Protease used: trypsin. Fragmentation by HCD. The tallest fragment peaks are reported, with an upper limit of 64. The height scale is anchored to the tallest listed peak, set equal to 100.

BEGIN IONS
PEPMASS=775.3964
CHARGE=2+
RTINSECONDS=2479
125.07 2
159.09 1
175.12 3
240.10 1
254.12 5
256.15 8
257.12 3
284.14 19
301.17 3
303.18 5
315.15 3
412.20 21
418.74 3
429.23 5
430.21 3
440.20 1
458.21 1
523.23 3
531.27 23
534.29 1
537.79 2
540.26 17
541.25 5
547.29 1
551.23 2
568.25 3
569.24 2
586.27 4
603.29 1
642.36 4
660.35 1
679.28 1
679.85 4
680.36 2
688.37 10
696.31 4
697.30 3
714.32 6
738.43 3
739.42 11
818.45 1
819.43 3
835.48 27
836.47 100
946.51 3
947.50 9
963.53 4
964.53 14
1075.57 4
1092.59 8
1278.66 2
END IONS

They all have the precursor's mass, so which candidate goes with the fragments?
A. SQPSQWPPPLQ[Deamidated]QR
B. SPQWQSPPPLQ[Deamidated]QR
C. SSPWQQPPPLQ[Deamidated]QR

SSPWQQPPPLQ[Deamidated]QR, option C. Matched b and y ions per candidate: 7 for A, 7 for B and 13 for C.

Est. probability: 0.95
Ions assigned: 159.09 (imm W); 175.12 (y1); 254.12 (b3-H2O); 256.15 (internal-PW-CO); 257.12 (internal-QQ); 284.14 (internal-PW); 303.18 (y2); 315.15 (internal-WQ); 412.20 (internal-PWQ); 418.74 (y7 2+); 430.21 (a4); 440.20 (b4-H2O); 458.21 (b4); 534.29 (internal-PPPLQ[Deamidated]); 540.26 (internal-PWQQ); 568.25 (b5-H2O); 569.24 (b5-NH3); 586.27 (b5); 642.36 (y5); 679.85 (y11-NH3 2+); 688.37 (y11 2+); 696.31 (b6-H2O); 697.30 (b6-NH3); 714.32 (b6); 739.42 (y6); 819.43 (y7-NH3); 836.47 (y7); 947.50 (y8-NH3); 964.53 (y8); 1075.57 (y9-NH3); 1092.59 (y9); 1278.66 (y10)